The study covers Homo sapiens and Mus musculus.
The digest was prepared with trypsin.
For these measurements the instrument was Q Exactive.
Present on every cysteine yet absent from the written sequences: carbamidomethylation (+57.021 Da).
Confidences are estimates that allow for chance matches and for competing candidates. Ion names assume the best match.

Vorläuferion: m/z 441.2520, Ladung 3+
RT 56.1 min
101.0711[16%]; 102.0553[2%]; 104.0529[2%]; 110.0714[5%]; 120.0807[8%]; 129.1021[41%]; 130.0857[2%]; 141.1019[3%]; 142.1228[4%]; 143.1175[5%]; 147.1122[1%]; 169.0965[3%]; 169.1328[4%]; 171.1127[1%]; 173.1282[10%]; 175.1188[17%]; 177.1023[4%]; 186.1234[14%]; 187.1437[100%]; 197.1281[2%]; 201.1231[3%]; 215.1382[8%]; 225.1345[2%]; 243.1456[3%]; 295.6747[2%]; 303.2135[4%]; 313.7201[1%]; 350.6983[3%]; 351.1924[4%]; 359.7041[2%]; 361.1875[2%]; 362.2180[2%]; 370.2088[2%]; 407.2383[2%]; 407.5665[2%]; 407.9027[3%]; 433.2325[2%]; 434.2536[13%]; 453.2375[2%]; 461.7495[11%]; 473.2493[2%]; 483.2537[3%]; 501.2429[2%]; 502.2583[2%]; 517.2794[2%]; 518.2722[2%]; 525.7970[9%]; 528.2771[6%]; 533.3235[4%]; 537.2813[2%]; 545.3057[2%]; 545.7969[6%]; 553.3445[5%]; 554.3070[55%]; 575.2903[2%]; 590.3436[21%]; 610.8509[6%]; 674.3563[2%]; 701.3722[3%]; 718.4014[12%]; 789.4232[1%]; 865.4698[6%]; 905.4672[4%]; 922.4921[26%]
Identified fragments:
175.12: y1
303.21: y2
434.25: y3
533.32: y4
590.34: y5
295.67: y5^2+
718.40: y6
359.70: y6^2+
865.47: y7
922.49: y8
461.75: y8^2+
525.80: y9^2+
554.31: y10^2+
610.85: y11^2+
407.57: y11^3+
215.14: b2
789.42: b8
701.37: y6-NH3
351.19: y6-NH3^2+
905.47: y8-NH3
453.24: y8-NH3^2+
517.28: y9-NH3^2+
545.80: y10-NH3^2+
197.13: b2-H2O
187.14: a2
143.12: int(IG-CO)
171.11: int(IG)
186.12: int(GK)
243.15: int(GKG)
101.07: immonium Q
104.05: immonium M
120.08: immonium F
Candidate peptides:
- TIGKGFQGVMKR (very high)
Mods: none; Theoretical neutral mass: 1320.7336 Da; Precursor error: +0.4 ppm; Explained intensity: 74%; Bond coverage: 11 of 11; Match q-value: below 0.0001; Measured neutral mass: 1320.734 Da